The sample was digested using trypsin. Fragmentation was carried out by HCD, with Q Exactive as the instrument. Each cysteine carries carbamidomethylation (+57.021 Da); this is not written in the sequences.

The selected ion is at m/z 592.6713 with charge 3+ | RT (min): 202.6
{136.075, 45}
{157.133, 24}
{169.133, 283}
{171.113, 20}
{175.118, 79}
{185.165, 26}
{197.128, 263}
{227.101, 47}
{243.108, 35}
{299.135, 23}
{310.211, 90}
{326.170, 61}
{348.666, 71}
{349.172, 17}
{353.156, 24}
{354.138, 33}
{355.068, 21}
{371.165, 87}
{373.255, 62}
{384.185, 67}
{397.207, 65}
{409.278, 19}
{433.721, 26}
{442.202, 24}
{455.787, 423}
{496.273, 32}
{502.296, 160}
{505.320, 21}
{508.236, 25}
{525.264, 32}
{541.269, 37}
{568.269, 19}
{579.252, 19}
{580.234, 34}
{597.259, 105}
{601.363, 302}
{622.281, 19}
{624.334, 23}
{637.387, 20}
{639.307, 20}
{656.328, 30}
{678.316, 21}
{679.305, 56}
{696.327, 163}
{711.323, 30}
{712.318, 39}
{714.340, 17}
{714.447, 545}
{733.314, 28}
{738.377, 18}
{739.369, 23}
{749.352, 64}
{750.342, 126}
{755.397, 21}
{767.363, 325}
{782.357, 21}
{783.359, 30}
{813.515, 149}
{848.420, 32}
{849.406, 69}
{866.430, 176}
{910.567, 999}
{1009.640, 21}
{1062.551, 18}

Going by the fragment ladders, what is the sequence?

The 3+ precursor at m/z 592.6713 corresponds to a neutral mass of 1774.992 Da.

From the C-terminus, the y series, with water plus one proton (19.018) as its origin:
y1 175.118: +156.100 = R
y3 373.255: +198.137 = possibly V + V
y4 502.296: +129.041 = E
y5 601.363: +99.067 = V
y6 714.447: +113.084 = L/I
y7 813.515: +99.068 = V
y8 910.567: +97.052 = P
y9 1009.640: +99.073 = V
Taking the last y ion from MH+ leaves 766.36 = unidentified residues

b fragments, read from the N-terminus, starting with one proton (1.007):
b2 243.108: +242.101 = a gap that may be N + Q (this step gives no order)
b3 371.165: +128.057 = Q
b5 597.259: +226.094 = a gap that may be E + P (this step gives no order)
b6 696.327: +99.068 = V
b7 767.363: +71.036 = A
b8 866.430: +99.067 = V
b10 1062.551: +196.121 = a gap that may be P + V (this step gives no order)

Combined: (242.101 Da)Q(226.094 Da)VAVPVLVE(198.137 Da)R. These steps give only the mass of each gap. L is written for L/I.

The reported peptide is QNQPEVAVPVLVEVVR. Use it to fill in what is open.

242.101: QN, 242.102 by calculation
226.094: PE, 226.095 by calculation
198.137: VV, 198.137 by calculation
The whole peptide comes to 1774.994 Da, against 1774.992 measured.

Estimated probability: 99%
Fragment ions: 169.133 (internal VP-CO); 171.113 (internal VA); 175.118 (y1); 197.128 (internal VP); 227.101 (internal PE); 243.108 (b2); 310.211 (internal PVL); 326.170 (internal PEV); 353.156 (b3-H2O); 354.138 (b3-NH3); 371.165 (b3); 373.255 (y3); 397.207 (internal PEVA); 409.278 (internal VPVL); 455.787 (y8^2); 496.273 (internal PEVAV); 502.296 (y4); 505.320 (y9^2); 579.252 (b5-H2O); 580.234 (b5-NH3); 597.259 (b5); 601.363 (y5); 637.387 (internal PVLVEV); 678.316 (b6-H2O); 679.305 (b6-NH3); 696.327 (b6); 714.447 (y6); 739.369 (a7); 749.352 (b7-H2O); 750.342 (b7-NH3); 767.363 (b7); 813.515 (y7); 848.420 (b8-H2O); 849.406 (b8-NH3); 866.430 (b8); 910.567 (y8); 1009.640 (y9); 1062.551 (b10)